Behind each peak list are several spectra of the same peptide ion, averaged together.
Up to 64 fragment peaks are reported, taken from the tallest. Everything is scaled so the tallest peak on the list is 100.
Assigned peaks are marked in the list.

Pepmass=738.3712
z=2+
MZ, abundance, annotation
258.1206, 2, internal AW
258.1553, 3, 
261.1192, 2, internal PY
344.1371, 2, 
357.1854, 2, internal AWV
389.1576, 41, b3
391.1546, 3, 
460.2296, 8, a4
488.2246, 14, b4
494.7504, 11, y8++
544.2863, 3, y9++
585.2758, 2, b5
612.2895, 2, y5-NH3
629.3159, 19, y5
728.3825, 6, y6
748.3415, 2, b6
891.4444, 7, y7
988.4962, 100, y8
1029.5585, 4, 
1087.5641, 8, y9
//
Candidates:
#1 MAWVPYVPLEDR: good, 90%
Mods: none
Elemental formula: C69H102N16O18S
Monoisotopic mass: 1474.7279 Da
Matched intensity: 95%
Backbone bonds with an ion: 5 of 11
Stretches of unproven order: M1-W3, P8-R12

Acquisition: Species sampled: Zea mays. For these spectra the fragmentation method was CID.